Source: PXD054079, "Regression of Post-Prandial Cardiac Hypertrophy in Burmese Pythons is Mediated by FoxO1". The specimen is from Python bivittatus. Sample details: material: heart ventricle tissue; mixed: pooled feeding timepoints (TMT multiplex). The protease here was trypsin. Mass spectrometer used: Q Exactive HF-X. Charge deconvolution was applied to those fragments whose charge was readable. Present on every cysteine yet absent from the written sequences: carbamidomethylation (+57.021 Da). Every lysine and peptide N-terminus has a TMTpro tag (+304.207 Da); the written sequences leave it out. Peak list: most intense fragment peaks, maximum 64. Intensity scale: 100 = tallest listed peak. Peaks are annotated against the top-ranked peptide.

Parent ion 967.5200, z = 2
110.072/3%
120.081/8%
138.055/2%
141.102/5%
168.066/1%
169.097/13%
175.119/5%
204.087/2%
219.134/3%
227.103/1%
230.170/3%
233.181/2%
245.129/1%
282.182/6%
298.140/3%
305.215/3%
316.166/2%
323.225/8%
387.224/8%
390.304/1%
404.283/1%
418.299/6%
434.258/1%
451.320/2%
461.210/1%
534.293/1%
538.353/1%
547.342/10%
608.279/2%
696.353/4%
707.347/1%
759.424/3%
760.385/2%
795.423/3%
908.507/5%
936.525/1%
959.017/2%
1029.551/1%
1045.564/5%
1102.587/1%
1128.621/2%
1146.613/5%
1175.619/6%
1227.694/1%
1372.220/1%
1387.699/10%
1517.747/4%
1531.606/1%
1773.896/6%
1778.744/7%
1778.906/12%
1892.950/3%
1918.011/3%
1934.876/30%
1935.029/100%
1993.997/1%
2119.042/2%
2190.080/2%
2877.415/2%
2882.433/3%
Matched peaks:
  175.119 y1
  461.210 y4
  608.279 y5
  707.347 y6
  1175.619 y11
  1387.699 y13
  418.299 b1
  547.342 b2
  759.424 b4
  1029.551 b7
  1128.621 b8
  1227.694 b9
  390.304 a1
  120.081 imm F
  305.215 intact tag
Peptide: LEPDNVGVVVFGNDR 99%
Mods: only the fixed ones
Molecular formula: C79[13C]7H137N21[15N]2O27
Matched intensity: 18%
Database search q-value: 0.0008
Protein: ATP synthase subunit alpha (ATP5F1A, A0A9F2WLS9)
Organism: Python bivittatus
Precursor neutral mass: 1933.025 Da